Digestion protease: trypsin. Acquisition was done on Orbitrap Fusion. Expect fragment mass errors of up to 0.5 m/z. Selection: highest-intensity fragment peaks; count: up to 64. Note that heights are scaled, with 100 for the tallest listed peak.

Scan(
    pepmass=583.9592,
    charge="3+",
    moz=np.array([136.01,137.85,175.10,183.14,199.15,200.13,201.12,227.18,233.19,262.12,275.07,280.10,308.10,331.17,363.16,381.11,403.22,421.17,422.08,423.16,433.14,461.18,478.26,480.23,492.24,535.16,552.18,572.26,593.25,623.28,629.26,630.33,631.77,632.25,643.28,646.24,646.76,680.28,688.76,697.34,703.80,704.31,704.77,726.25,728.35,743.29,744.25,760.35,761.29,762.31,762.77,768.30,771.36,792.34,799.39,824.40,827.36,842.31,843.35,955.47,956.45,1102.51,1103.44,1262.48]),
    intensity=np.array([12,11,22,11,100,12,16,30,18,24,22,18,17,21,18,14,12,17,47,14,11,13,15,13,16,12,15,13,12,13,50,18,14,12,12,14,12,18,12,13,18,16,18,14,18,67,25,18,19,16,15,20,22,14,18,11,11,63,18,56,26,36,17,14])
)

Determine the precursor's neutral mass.
Mass (neutral) 1748.856 Da, computed as (m/z − 1.00728) × 3.

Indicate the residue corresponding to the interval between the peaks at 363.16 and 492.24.
The two peaks differ by 129.08; this matches glutamate (E), residue mass 129.04.

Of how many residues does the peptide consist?
The peptide is 14 residues long.

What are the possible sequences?
LLFNC(cam)FLVNHESEK
Estimated confidence: 0.99

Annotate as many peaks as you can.
m/z 363.16: y3
m/z 492.24: y4
m/z 629.26: y5
m/z 743.29: y6
m/z 842.31: y7
m/z 422.08: y7++
m/z 955.47: y8
m/z 478.26: y8++
m/z 1102.51: y9
m/z 1262.48: y10
m/z 631.77: y10++
m/z 688.76: y11++
m/z 227.18: b2
m/z 726.25: y6-NH3
m/z 824.40: y7-H2O
m/z 199.15: a2
m/z 552.18: y9++ or b9-H2O++
m/z 744.25: y6 13C
m/z 843.35: y7 13C
m/z 956.45: y8 13C
m/z 1103.44: y9 13C

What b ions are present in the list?
b2.

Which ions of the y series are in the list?
y3, y4, y5, y6, y7, y8, y9, y10 and y11.

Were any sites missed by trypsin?
Count: 0.

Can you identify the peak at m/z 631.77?
m/z: 631.77 | Ion: y10++ | Description: the last 10 residues (CFLVNHESEK), charge 2+